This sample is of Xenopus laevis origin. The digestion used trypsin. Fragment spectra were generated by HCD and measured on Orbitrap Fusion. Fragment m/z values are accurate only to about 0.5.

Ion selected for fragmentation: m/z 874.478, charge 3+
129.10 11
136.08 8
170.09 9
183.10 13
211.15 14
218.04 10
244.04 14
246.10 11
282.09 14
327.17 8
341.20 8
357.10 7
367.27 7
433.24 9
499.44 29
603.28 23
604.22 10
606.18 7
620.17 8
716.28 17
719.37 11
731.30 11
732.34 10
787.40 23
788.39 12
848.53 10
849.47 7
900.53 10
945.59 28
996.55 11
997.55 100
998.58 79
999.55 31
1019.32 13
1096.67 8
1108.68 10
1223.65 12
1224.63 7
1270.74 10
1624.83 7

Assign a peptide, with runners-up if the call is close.
SKGIAYVEFLDQSSVPLAIGLTGQK (confident, 99%)

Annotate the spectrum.
y4: 433.24
y6: 603.28
y7: 716.28
y8: 787.40
y9: 900.53
y10: 997.55
y10 2+: 499.44
y11: 1096.67
y13: 1270.74
b6: 620.17
b7: 719.37
b8: 848.53
b10: 1108.68
b11: 1223.65
b15: 1624.83
y1-H2O: 129.10
immonium Y: 136.08
y6 M+1: 604.22
y8 M+1: 788.39
y10 M+1: 998.58
b11 M+1: 1224.63

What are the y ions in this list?
y4, y6, y7, y8, y9, y10, y11 and y13.

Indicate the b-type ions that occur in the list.
b6, b7, b8, b10, b11 and b15.

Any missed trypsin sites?
Uncut after K2; total 1.